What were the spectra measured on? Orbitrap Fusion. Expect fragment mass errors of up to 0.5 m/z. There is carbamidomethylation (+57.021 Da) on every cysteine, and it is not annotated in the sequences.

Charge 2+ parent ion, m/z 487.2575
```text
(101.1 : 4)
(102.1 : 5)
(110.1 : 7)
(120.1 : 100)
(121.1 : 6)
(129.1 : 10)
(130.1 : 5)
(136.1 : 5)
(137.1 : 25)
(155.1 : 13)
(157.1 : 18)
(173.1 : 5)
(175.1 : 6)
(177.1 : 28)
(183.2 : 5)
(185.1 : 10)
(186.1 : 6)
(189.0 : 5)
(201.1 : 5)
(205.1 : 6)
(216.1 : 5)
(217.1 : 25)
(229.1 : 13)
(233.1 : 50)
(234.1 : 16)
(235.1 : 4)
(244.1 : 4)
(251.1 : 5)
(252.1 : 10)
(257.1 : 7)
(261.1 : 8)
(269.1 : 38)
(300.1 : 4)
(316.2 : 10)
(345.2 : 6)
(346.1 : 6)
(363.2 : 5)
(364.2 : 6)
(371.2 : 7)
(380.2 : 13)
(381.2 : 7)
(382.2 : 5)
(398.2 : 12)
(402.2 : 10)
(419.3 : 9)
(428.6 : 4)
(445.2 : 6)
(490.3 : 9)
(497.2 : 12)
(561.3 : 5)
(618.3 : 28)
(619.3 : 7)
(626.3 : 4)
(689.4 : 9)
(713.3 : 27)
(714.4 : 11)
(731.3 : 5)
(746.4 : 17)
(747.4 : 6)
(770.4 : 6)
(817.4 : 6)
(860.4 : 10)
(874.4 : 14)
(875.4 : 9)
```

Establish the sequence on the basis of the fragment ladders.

The precursor is at m/z 487.2575, its charge is 2+, and its neutral mass is 972.500 Da.

Reading from the C-terminal end, the y series starts at water plus a proton (19.018):
y(n) 155.1: +136.1 = a gap, not read here
y(n) 269.1: +114.0 = N
y(n) 398.2: +129.1 = E
y(n) 497.2: +99.0 = V
y(n) 626.3: +129.1 = E
y(n) 713.3: +87.0 = S
y(n) 860.4: +147.1 = F
Gap between the last y ion and the whole peptide (MH+): 113.1 = L/I

Partial sequence: LFSEVEN<gap 136.1>. Read L as L or I.

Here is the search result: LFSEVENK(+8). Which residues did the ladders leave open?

The gap of 136.1 is K(+8), calculated 136.109.
Total: 972.501 Da calculated, 972.500 Da from the precursor.

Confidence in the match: firm, 99%
Assignments:
155.1 y1 +K(+8)
269.1 y2 +N
398.2 y3 +E
497.2 y4 +V
626.3 y5 +E
713.3 y6 +S
860.4 y7 +F
261.1 b2 +LF
137.1 y1-H2O
251.1 y2-H2O
252.1 y2-NH3
380.2 y3-H2O
233.1 a2
120.1 imm F
714.4 y6 isotope